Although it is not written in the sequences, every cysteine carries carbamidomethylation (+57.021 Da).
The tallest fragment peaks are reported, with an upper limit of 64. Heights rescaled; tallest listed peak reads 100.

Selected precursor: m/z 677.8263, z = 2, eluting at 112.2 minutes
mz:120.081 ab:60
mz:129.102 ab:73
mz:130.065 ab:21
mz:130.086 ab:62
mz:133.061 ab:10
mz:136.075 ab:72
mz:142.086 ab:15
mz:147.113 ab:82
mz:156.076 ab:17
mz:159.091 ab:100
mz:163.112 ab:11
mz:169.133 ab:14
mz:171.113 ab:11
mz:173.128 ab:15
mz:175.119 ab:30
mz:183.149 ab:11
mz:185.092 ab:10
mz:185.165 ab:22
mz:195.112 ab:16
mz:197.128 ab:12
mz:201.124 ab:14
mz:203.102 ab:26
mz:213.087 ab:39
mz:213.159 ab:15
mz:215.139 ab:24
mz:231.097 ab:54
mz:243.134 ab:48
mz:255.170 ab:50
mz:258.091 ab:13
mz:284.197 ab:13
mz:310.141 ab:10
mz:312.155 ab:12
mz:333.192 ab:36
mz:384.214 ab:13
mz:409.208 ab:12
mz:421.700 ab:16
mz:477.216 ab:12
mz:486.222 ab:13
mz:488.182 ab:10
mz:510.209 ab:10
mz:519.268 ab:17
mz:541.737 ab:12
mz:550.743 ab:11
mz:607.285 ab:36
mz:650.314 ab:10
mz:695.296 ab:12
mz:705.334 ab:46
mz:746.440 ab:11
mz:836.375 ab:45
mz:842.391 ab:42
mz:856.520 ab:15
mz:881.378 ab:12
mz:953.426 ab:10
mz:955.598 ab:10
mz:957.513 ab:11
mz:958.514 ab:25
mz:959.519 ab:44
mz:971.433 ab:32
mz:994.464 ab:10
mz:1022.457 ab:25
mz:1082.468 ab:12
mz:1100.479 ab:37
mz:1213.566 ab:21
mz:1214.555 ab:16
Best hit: (+42.01)-VLEEHGEWWK (high)
Mods: acetylation on the N-terminus
Formula: C64H87N15O18
Precursor error: +2.0 ppm
Share of listed intensity explained: 57%
Cleavages seen: 8 of 9
Labelled peaks: 147.113 (y1); 333.192 (y2); 519.268 (y3); 705.334 (y5); 842.391 (y6); 421.700 (y6^2); 971.433 (y7); 486.222 (y7^2); 1100.479 (y8); 550.743 (y8^2); 1213.566 (y9); 607.285 (y9^2); 142.086 (b1); 255.170 (b2); 384.214 (b3); 650.314 (b5); 836.375 (b7); 1022.457 (b8); 129.102 (y1-H2O); 130.086 (y1-NH3); 953.426 (y7-H2O); 477.216 (y7-H2O^2); 1082.468 (y8-H2O); 541.737 (y8-H2O^2); 994.464 (a8); 215.139 (internal LE-CO); 243.134 (internal LE); 510.209 (internal HGEW); 159.091 (imm. W)

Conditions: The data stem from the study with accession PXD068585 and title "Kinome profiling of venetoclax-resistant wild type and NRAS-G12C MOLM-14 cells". Source organism: Homo sapiens. Sample conditions: strain: MOLM-14; material: cells; genotype: NRAS G12C; extract: multiplexed kinase inhibitor bead enrichment. Digestion enzyme: trypsin. Instrument: Q Exactive HF (fragmentation by HCD).